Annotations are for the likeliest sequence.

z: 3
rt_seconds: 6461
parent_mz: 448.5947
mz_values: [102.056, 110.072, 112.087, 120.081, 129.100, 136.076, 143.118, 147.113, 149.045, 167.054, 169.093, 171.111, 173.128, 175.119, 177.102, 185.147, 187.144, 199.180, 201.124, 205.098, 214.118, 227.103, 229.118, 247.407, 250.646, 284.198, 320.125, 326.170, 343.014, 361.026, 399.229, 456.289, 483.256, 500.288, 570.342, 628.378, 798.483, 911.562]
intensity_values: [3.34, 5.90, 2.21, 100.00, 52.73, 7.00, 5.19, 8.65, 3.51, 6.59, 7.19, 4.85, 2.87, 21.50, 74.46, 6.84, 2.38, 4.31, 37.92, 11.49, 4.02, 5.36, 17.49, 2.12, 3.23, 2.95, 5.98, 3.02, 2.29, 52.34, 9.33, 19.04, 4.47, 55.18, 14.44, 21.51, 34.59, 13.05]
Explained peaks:
102.056: immonium E
112.087: immonium R-NH3
120.081: immonium F
143.118: int. LG-CO
171.111: int. LG
175.119: y1
177.102: a2
201.124: int. DI-CO
205.098: b2
229.118: int. DI
250.646: y4++
284.198: int. ILG
320.125: b3
326.170: int. PVE
456.289: y8++
483.256: y4-NH3
500.288: y4
570.342: y10++
628.378: y5
798.483: y7
911.562: y8
Candidate sequences:
1. GFDILGIKPVER, probability 99%
PTMs: none | Elemental formula: C62H102N16O17 | Theoretical neutral mass: 1342.7609 Da | Intensity explained: 71% | Backbone bonds with an ion: 7 of 11 | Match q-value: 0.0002 | Neutral mass: 1342.762 Da | Residues whose order the peaks leave open: G1-F2, G6-I7, P9-E11

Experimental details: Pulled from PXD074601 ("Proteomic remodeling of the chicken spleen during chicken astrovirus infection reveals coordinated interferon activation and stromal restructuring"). organism=Gallus gallus. Spleen homogenized in SDS buffer, FASP digestion with trypsin/LysC after TCEP reduction and MMTS alkylation; nanoAcquity UPLC RP-18 160 min gradient, Q Exactive, data-dependent top-12 MS/MS, label-free quantification. Sample conditions: strain: specific-pathogen-free White Leghorn; material: spleen; time: 4 days post-infection. The peptides come from proteins digested with trypsin. MS instrument: Q Exactive.